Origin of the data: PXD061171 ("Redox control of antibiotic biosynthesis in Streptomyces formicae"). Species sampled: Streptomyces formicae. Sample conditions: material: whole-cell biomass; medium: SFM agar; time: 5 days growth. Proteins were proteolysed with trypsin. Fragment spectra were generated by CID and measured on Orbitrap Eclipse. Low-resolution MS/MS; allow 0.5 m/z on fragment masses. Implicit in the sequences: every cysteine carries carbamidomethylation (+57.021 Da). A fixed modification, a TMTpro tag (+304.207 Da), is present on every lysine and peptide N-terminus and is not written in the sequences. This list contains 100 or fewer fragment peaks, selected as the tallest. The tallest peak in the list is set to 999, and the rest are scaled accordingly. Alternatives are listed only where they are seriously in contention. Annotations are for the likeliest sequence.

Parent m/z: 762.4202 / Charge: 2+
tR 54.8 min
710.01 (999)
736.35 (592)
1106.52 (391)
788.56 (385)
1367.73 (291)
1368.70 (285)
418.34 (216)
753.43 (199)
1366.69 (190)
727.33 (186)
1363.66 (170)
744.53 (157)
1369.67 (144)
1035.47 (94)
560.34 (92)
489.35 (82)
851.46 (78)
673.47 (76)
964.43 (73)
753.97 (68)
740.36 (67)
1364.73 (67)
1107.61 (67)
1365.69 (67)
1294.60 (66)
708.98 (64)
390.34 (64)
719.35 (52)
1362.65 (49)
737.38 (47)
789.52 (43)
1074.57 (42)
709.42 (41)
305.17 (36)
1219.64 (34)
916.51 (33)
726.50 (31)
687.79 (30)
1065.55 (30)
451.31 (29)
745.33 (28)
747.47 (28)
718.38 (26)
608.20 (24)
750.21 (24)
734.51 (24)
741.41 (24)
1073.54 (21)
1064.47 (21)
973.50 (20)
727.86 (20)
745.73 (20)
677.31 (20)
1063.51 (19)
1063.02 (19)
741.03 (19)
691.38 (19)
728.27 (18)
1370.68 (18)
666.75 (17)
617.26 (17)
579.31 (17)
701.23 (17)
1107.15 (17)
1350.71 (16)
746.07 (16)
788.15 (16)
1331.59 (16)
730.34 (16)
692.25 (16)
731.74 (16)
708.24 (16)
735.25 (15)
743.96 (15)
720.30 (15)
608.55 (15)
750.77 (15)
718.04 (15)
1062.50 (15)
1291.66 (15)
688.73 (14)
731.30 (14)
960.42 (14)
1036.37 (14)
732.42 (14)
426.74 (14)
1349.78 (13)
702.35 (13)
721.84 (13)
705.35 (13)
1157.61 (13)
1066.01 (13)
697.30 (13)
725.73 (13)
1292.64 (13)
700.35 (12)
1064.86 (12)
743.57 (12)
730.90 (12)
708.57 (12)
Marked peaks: 736.35 [y7], 851.46 [y8], 964.43 [y9], 1035.47 [y10], 1106.52 [y11], 418.34 [b1], 489.35 [b2], 560.34 [b3], 673.47 [b4], 788.56 [b5], 916.51 [b6], 973.50 [b7], 1074.57 [b8], 718.38 [y7-H2O], 719.35 [y7-NH3], 390.34 [a1], 753.43 [prec-H2O++], 720.30 [y7-NH3 isotope], 737.38 [y7 isotope], 789.52 [b5 isotope], 1036.37 [y10 isotope]
Top candidate: IAAIDQGTTSSR (firm, 99%)
Mass error: -1.1 ppm
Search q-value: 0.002
Protein: Glycerol kinase (glpK, A0A291Q433)
Position in protein: 11-22
Precursor neutral mass: 1522.826 Da